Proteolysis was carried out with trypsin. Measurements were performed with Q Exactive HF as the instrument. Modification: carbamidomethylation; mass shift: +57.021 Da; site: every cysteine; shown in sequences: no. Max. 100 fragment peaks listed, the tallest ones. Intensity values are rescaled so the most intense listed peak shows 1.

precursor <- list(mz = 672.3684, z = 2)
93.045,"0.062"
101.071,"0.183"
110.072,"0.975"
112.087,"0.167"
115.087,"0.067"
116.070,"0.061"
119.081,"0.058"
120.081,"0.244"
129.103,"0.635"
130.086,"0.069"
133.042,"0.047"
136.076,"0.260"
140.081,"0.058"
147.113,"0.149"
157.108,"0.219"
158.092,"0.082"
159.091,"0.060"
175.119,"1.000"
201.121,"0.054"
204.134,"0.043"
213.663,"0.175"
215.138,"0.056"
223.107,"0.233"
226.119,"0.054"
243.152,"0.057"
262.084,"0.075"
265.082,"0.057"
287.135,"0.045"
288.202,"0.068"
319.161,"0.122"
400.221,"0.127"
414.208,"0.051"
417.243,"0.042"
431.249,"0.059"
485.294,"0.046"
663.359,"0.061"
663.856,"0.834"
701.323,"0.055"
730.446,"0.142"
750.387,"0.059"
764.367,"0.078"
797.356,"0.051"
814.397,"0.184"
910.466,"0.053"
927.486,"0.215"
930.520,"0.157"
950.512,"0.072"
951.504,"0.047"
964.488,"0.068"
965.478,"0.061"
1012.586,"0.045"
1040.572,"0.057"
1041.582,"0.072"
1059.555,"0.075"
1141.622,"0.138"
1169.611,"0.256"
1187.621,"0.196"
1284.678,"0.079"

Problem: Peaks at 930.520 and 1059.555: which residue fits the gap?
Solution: The spacing of 129.035 matches glutamate (E), whose residue mass is 129.043.

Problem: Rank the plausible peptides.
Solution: RQEAESILLER, probability 99%

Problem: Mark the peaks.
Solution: 175.119: y1; 663.856: precursor-NH3++; 1169.611: b10; 157.108: y1-H2O; 927.486: b8; 1187.621: y10; 814.397: b7; 101.071: imm. Q; 112.087: imm. R-NH3; 930.520: y8; 730.446: y6; 1141.622: a10; 400.221: y3-NH3; 158.092: y1-NH3; 1059.555: y9; 1041.582: b9 isotope; 663.359: precursor-H2O++; 1040.572: b9; 701.323: b6; 201.121: internal SI; 910.466: b8-NH3; 414.208: b3; 287.135: y2-NH3; 417.243: y3